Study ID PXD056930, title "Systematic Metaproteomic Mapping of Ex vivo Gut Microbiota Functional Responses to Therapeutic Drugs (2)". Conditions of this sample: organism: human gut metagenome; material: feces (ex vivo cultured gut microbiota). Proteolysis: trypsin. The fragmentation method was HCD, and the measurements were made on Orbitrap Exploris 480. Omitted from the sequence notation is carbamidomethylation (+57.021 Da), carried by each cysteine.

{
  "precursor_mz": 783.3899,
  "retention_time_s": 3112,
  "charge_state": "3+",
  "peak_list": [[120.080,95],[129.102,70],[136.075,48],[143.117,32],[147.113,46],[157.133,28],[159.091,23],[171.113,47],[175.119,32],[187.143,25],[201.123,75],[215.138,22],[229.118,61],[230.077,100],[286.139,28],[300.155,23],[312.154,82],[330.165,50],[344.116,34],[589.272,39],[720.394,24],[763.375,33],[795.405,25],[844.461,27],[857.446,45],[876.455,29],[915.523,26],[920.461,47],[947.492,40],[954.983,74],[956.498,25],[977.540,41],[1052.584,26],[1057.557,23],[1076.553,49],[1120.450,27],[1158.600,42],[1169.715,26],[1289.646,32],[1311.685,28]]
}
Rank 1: NDNFGIVEGLMTTVHATTATQK 90%
Modified residues: none | Chemical formula: C100H162N28O35S | Precursor mass error: +0.0 ppm | Intensity explained: 36% | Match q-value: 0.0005 | Precursor neutral mass: 2347.148 Da | Termini: one end was not made by the enzyme | Order taken from the database: N1-D2, F4-L10, A16-Q21
Explained peaks:
120.080  F immonium
129.102  y1-H2O+
147.113  y1+
230.077  b2+
286.139  internal VEG
300.155  internal EGL
344.116  b3+
720.394  y7+
857.446  y8+
956.498  y9+
1057.557  y10+
1158.600  y11+
1289.646  y12+